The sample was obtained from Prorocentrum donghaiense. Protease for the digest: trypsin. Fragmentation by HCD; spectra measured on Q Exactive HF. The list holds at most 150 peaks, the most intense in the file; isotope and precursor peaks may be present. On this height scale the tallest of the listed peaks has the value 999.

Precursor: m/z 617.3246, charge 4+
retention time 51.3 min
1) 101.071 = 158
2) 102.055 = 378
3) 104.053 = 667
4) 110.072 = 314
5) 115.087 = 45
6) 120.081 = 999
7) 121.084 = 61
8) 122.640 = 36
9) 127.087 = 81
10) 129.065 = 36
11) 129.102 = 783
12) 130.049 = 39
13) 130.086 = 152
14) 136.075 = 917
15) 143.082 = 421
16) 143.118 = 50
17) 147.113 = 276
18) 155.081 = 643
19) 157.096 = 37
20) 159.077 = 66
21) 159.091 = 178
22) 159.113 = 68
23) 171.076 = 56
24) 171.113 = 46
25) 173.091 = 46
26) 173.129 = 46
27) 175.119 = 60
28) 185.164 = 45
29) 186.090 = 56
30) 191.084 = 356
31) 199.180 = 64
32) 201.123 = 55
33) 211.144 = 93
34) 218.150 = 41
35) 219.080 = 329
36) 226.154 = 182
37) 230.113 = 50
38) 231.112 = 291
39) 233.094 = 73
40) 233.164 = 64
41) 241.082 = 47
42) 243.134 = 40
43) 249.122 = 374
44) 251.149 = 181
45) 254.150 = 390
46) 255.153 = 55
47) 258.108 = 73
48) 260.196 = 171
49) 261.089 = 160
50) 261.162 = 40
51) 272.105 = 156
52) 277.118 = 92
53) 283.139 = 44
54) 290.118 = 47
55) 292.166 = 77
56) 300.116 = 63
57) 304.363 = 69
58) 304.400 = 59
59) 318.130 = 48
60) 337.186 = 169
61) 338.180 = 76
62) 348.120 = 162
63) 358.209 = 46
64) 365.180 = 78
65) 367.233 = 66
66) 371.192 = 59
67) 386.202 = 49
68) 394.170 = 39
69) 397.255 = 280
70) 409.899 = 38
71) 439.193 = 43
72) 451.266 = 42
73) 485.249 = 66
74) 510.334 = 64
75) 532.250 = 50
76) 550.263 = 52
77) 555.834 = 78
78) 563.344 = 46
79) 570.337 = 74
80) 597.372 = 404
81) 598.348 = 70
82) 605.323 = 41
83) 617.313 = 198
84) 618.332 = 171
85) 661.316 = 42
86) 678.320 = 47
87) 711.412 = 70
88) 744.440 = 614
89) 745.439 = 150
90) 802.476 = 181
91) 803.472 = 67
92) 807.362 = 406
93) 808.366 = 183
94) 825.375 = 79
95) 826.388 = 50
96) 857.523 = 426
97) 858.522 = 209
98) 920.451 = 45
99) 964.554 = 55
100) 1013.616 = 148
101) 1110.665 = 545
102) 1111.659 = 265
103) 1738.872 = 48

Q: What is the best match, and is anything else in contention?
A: {"EFYKQEIASMEPGVLFSLHLK": "99%"}

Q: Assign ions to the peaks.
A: [(147.113, "y1 +K"), (260.196, "y2 +L"), (397.255, "y3 +H"), (510.334, "y4 +L"), (597.372, "y5 +S"), (744.440, "y6 +F"), (857.523, "y7 +L"), (1013.616, "y9 +GV"), (1110.665, "y10 +P"), (555.834, "y10 2+"), (277.118, "b2 +EF"), (825.375, "b6"), (129.102, "y1-H2O"), (130.086, "y1-NH3"), (550.263, "b4-H2O"), (678.320, "b5-H2O"), (807.362, "b6-H2O"), (920.451, "b7-H2O"), (102.055, "a1"), (249.122, "a2"), (127.087, "int PG-CO"), (155.081, "int PG"), (157.096, "int GV"), (159.077, "int AS"), (173.129, "int SL-CO"), (191.084, "int SM-CO"), (201.123, "int SL"), (219.080, "int SM"), (230.113, "int QE-CO"), (233.094, "int ME-CO"), (243.134, "int EI"), (251.149, "int LH"), (254.150, "int PGV"), (258.108, "int QE"), (261.089, "int ME"), (272.105, "int ASM-H2O"), (290.118, "int ASM"), (292.166, "int YK"), (338.180, "int SLH"), (348.120, "int SME"), (367.233, "int PGVL"), (371.192, "int QEI"), (386.202, "int KQE"), (451.266, "int SLHL"), (485.249, "int FSLH"), (101.071, "imm(Q)"), (104.053, "imm(M)"), (110.072, "imm(H)"), (120.081, "imm(F)"), (136.075, "imm(Y)"), (121.084, "imm(F) iso1"), (255.153, "int PGV iso1"), (745.439, "y6 iso1"), (808.366, "b6-H2O iso1"), (858.522, "y7 iso1"), (1111.659, "y10 iso1")]

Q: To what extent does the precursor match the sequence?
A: Calc. m/z 617.3239, error +1.1 ppm.